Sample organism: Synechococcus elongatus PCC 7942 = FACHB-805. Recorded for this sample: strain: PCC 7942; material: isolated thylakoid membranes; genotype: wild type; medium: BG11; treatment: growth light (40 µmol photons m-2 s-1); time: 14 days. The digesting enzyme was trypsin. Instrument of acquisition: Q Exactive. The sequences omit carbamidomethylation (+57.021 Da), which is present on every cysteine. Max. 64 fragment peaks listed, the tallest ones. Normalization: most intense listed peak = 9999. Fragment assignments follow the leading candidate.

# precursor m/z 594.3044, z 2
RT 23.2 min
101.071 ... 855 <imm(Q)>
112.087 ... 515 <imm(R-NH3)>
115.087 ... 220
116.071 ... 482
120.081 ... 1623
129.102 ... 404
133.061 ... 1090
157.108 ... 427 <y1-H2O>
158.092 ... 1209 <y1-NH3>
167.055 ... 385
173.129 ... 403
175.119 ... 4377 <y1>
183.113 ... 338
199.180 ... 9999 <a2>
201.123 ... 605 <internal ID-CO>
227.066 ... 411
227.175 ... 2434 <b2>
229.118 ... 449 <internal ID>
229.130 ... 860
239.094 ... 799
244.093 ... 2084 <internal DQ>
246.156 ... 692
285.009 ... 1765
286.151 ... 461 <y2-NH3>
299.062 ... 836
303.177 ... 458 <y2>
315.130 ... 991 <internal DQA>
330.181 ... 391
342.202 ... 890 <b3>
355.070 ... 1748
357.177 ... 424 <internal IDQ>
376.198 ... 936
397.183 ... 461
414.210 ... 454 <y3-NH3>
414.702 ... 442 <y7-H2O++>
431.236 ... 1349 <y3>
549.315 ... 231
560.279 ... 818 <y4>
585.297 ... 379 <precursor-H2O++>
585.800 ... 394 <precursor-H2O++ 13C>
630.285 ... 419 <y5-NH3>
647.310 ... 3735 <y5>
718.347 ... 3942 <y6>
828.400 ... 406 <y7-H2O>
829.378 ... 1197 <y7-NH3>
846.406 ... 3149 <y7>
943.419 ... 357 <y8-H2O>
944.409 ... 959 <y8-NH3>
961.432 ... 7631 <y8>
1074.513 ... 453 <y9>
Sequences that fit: {"LIDQASEQQR": "99%"}
Mods: none | Chemical formula: C48H82N16O19 | Bond coverage: 9 of 9 | Neutral mass: 1186.594 Da | Residues whose order the peaks leave open: none